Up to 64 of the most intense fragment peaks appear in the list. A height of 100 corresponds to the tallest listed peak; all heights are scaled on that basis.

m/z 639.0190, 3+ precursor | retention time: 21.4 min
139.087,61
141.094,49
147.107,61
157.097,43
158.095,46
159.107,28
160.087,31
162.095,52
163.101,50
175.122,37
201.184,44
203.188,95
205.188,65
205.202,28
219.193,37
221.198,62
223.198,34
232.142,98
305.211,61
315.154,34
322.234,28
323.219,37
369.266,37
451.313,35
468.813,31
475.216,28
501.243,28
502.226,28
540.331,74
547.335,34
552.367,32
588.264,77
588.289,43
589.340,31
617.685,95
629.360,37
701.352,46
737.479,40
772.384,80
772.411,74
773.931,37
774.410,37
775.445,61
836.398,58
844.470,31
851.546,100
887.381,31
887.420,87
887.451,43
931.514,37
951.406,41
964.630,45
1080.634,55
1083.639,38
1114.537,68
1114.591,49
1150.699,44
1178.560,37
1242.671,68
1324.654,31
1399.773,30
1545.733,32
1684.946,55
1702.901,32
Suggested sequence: (+304.21)-K(+304.21)NIDALSGM(+15.99)EGR - 99%
PTMs: an iTRAQ 8-plex tag on the N-terminus, an iTRAQ 8-plex tag on K1 and oxidation on M9
Formula: C66[13C]14H139N23[15N]2O26S
Calculated monoisotopic mass: 1914.0454 Da
Matched intensity: 29%
Bonds covered: 7 of 11
Measured neutral mass: 1914.035 Da
Order not shown by the fragments: L6-E10
Annotated peaks:
851.546,b2
232.142,y2
617.685,precursor-CH4SO+++
887.420,y9-CH4SO
540.331,b4++
305.211,intact tag
836.398,y8
158.095,y1-NH3
964.630,b3
1150.699,b5
951.406,y9
175.122,y1
369.266,b1++
1178.560,y11
501.243,y5-CH4SO

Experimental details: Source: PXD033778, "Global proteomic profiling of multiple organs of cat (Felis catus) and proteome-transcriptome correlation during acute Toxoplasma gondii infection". Sample organism: Felis catus. Recorded for this sample: time: 7 days post-infection. Proteins were cut into peptides with trypsin. Measurements were performed with TripleTOF 5600 as the instrument.